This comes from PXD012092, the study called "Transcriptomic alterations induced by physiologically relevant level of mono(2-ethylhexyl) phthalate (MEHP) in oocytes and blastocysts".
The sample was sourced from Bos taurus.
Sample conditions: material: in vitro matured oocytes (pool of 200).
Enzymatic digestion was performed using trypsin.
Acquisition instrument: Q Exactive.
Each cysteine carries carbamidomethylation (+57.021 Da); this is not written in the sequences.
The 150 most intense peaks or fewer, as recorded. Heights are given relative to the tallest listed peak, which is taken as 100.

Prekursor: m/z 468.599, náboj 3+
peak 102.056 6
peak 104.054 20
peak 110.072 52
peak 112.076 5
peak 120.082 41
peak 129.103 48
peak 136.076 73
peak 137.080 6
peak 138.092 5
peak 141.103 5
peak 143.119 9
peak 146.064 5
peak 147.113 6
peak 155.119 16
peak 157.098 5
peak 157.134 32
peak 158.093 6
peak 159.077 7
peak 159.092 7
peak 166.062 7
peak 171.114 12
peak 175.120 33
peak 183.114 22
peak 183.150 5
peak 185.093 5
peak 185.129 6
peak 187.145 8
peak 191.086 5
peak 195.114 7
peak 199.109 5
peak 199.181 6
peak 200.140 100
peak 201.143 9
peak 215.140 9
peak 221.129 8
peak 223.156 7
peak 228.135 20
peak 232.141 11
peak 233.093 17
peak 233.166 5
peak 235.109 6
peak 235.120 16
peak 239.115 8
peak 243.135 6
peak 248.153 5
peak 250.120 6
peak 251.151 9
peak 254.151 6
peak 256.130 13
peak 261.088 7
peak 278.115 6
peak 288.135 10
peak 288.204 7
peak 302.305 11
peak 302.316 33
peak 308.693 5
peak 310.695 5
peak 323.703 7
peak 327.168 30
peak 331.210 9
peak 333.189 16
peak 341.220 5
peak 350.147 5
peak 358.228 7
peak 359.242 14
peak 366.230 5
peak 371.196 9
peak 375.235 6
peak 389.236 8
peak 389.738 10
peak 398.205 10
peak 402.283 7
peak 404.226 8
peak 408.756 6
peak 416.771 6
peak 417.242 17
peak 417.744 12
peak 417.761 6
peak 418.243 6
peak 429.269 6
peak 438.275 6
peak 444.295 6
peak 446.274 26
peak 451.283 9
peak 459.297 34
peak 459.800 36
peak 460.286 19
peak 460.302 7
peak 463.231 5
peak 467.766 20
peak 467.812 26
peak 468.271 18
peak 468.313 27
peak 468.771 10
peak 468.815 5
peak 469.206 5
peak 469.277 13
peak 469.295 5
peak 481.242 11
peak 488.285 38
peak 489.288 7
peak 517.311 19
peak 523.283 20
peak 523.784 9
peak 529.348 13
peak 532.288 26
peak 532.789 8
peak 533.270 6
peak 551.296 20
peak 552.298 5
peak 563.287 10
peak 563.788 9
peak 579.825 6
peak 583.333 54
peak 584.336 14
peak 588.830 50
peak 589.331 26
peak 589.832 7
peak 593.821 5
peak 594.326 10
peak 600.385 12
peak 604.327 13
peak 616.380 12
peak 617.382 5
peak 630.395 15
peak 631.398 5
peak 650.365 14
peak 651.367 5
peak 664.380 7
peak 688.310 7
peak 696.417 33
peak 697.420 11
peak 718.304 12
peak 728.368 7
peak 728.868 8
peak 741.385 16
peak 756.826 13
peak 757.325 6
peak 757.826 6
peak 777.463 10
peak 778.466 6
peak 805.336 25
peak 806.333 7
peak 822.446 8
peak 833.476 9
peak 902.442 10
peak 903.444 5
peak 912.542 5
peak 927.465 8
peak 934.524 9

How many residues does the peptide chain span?
The peptide has 12 residues.

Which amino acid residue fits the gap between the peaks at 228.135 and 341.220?
A difference of 113.085 is observed; it matches leucine or isoleucine (L/I), residue mass 113.084.

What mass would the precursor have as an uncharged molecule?
Neutral mass: 1402.775 Da; formula: (m/z − 1.00728) × 3.

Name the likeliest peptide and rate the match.
NLLETHLHITGR
Confidence: 0.99

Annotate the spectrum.
102.056 -> imm(E), 110.072 -> imm(H), 158.093 -> y_1-NH3, 175.120 -> y_1, 200.140 -> a_2, 201.143 -> a_2 isotope, 228.135 -> b_2, 232.141 -> y_2, 333.189 -> y_3, 341.220 -> b_3, 417.242 -> y_7 2+, 417.744 -> y_7 2+ isotope, 418.243 -> y_7 2+ 2nd isotope, 446.274 -> y_4, 481.242 -> internal LETH, 523.283 -> y_9-H2O 2+, 523.784 -> y_9-H2O 2+ isotope, 532.288 -> y_9 2+, 532.789 -> y_9 2+ isotope, 579.825 -> y_10-H2O 2+, 583.333 -> y_5, 584.336 -> y_5 isotope, 588.830 -> y_10 2+, 589.331 -> y_10 2+ isotope, 589.832 -> y_10 2+ 2nd isotope, 696.417 -> y_6, 697.420 -> y_6 isotope, 833.476 -> y_7, 934.524 -> y_8

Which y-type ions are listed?
y1, y2, y3, y4, y5, y6, y7, y8, y9 and y10.